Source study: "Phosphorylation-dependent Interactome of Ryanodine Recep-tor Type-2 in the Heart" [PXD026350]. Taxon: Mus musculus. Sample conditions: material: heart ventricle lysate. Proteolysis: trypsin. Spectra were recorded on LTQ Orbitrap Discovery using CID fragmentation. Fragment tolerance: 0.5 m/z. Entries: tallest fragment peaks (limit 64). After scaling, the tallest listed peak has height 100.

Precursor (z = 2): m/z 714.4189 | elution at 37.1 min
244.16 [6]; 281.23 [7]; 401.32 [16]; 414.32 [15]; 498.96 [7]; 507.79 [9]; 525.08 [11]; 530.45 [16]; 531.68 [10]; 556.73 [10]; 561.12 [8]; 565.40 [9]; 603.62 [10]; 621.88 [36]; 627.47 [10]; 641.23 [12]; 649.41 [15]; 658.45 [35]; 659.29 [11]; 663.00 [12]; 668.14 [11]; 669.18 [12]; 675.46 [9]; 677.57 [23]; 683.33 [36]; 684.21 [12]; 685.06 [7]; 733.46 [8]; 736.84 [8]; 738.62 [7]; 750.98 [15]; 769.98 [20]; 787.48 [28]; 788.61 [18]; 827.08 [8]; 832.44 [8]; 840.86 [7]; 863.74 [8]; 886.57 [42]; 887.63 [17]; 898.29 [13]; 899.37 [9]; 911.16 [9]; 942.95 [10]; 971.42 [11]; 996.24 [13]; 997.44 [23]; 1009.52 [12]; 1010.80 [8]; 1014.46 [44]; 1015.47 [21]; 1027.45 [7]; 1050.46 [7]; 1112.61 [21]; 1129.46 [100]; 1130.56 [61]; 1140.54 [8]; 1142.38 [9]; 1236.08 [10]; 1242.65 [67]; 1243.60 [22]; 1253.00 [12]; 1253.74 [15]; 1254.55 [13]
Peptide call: [Carbamidomethyl]-KLDQVEKELLR 0.85
Formula: C62H110N18O20
Mass error: +6.2 ppm
Matched intensity: 60%
Cleavages seen: 10 of 10
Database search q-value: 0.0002
Protein's organism: Mus musculus
Measured neutral mass: 1426.823 Da
Explained peaks: 1129.46: y9, 1242.65: y10, 1130.56: y9 isotope, 1014.46: y8, 886.57: y7, 621.88: y10++, 658.45: y5, 787.48: y6, 1243.60: y10 isotope, 1015.47: y8 isotope, 1112.61: y9-NH3 or a9, 788.61: y6 isotope, 887.63: y7 isotope, 401.32: y3, 530.45: y4, 1253.74: b10, 414.32: b3, 1254.55: b10 isotope, 1009.52: b8-H2O, 659.29: y5 isotope, 507.79: y8++, 565.40: y9++, 1140.54: b9, 498.96: y8-H2O++, 281.23: b2-H2O, 1027.45: b8